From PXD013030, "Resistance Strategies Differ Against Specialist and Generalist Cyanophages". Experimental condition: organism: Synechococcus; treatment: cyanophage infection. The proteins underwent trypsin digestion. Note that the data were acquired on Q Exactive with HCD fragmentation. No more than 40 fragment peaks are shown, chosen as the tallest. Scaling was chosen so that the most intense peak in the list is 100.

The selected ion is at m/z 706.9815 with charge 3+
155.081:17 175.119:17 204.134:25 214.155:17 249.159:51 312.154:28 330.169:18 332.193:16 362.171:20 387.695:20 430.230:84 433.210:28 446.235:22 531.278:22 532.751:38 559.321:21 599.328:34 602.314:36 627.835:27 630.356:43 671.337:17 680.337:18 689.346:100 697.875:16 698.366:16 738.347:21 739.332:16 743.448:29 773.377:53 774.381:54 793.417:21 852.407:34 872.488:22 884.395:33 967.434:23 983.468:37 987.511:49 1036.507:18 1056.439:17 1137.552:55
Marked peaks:
ion	m/z
y2 +GK	204.134
y4 +PE	430.230
y5 +T	531.278
y6 +A	602.314
y7 +S	689.346
y8 +Y	852.407
y9 +N[Deamidated]	967.434
y10++ +P	532.751
b6	738.347
y7-H2O	671.337
internal PYT	362.171
Top candidate: FPYTTQMEGPN[Deamidated]YSATPEGK
Probability correct: 95%
Modified residues: deamidation on N11; Explained intensity: 34%; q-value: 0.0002; Order not shown by the fragments: F1-Q6, M7-G9, P16-E17, G18-K19